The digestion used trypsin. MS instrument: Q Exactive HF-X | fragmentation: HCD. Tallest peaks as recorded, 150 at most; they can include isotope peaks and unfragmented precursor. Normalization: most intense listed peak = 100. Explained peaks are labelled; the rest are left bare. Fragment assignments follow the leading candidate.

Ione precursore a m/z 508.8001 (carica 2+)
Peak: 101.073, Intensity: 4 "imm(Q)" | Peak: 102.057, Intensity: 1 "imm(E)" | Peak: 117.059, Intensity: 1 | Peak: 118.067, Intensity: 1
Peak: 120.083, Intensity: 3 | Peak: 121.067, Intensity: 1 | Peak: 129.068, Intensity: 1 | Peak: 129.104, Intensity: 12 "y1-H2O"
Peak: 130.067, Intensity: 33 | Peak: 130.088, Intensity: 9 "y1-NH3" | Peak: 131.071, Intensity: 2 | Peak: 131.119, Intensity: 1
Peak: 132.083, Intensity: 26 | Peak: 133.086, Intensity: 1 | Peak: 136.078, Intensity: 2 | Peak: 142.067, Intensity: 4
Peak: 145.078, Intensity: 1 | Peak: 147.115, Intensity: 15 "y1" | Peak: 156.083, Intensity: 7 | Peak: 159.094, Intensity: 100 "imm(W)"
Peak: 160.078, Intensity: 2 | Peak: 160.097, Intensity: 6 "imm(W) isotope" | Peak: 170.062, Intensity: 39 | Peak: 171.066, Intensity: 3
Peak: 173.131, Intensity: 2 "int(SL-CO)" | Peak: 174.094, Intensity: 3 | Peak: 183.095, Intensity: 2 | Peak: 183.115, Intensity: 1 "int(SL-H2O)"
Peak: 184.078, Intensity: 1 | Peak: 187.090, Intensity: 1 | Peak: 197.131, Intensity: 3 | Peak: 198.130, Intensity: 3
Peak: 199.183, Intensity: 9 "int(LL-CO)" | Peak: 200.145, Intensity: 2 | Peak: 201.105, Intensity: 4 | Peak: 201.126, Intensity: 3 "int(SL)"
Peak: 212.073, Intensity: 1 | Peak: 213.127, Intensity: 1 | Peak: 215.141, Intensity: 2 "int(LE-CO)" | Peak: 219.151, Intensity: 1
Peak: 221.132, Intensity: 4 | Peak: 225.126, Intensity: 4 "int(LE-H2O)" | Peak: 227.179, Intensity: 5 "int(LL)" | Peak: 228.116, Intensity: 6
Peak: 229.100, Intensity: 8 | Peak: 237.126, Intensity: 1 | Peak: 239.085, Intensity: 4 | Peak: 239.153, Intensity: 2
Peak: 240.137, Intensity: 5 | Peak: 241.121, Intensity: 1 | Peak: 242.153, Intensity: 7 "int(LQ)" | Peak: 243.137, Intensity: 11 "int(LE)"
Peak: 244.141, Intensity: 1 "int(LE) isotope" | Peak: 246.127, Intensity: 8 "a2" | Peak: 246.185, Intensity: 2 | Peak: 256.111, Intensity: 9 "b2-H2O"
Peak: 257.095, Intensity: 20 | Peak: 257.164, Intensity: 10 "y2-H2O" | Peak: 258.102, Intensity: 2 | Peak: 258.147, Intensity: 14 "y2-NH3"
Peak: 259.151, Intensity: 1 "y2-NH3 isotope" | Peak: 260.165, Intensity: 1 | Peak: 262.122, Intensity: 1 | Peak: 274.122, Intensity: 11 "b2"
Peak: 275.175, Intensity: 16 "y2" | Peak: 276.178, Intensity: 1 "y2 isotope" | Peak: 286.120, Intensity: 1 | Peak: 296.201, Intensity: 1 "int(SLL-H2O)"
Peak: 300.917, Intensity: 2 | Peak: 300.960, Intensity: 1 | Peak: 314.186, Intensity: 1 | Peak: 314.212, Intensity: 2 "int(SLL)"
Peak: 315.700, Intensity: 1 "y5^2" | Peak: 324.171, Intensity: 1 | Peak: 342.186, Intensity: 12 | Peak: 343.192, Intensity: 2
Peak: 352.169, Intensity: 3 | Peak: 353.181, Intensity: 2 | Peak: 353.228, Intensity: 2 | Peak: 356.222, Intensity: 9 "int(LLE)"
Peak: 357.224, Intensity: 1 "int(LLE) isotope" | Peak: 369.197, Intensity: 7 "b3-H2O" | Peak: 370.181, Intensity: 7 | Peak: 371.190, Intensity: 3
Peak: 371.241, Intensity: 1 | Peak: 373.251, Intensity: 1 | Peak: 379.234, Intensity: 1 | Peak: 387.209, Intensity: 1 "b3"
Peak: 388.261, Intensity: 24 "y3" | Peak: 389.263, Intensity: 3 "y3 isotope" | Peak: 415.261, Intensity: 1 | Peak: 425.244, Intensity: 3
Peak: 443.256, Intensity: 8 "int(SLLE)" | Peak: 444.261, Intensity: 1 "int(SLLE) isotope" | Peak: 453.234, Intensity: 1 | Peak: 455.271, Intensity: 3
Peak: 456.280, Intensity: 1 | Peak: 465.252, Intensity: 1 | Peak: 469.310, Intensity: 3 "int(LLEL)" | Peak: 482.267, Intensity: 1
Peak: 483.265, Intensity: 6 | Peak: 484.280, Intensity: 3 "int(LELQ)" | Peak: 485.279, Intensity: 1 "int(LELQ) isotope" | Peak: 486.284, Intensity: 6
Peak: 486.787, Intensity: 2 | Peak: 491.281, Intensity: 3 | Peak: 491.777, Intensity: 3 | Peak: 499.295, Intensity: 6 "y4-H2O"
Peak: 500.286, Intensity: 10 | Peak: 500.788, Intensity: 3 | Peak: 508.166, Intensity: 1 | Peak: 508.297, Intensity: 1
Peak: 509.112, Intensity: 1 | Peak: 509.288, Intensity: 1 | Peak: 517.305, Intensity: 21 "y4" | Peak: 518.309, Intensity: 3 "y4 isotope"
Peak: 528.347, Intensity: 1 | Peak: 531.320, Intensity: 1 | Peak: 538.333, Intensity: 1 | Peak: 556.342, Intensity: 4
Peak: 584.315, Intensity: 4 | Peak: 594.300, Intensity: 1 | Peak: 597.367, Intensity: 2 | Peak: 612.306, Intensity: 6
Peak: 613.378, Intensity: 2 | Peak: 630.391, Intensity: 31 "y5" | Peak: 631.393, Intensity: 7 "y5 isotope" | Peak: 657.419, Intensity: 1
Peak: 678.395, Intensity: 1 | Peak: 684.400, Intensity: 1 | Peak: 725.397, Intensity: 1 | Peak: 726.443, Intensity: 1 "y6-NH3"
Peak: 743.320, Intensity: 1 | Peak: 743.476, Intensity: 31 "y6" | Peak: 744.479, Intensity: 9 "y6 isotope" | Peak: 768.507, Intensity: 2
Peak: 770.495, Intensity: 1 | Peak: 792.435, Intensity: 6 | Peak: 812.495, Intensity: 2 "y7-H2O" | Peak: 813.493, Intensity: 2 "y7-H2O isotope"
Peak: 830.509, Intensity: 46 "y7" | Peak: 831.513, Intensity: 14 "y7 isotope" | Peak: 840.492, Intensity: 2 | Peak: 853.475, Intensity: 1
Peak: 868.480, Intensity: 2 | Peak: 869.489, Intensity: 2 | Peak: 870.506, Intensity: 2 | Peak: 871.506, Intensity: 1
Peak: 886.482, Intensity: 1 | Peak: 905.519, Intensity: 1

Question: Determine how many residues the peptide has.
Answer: It has 8 residues.

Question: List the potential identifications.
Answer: WSLLELQK (strong, 90%); WSLIELQK (very weak, 10%)
Mass alone cannot separate the I and L versions.

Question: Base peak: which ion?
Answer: m/z 159.094 is due to imm(W), that is, the immonium ion of tryptophan.

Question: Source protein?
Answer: YceD family protein (MX635_06500, A0AAW8RB00, Carnobacterium divergens), residues 3 to 10 (shared; other genes: 2).

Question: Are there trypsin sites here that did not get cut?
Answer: Zero missed sites.